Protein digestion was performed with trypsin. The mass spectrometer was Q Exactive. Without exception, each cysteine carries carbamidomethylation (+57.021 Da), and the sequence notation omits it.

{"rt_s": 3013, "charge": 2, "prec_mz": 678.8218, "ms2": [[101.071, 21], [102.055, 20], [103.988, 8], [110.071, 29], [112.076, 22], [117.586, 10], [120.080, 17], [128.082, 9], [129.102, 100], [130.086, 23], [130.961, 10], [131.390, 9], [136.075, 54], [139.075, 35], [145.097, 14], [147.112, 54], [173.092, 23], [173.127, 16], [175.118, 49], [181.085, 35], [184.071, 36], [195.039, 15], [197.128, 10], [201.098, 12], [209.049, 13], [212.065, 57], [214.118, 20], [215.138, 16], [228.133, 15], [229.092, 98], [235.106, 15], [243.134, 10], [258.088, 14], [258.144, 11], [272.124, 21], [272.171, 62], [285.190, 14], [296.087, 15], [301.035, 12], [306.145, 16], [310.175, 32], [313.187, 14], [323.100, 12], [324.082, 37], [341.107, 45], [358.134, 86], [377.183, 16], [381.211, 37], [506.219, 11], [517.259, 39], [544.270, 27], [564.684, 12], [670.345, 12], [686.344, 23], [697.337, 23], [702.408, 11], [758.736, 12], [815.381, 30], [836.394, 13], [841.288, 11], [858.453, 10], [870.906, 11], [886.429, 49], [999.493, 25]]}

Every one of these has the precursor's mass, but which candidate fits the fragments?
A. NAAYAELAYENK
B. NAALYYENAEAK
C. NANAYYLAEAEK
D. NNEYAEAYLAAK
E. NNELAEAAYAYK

E

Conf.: 0.99
Annotated peaks:
imm(E): 102.06
y1-H2O: 129.10
y1-NH3: 130.09
imm(Y): 136.08
y1: 147.11
a2: 201.10
b2-NH3: 212.07
b2: 229.09
internal AEA: 272.12
internal AAY: 306.15
y2: 310.18
b3-NH3: 341.11
b3: 358.13
y3: 381.21
y4: 544.27
y6: 686.34
y7: 815.38
y8: 886.43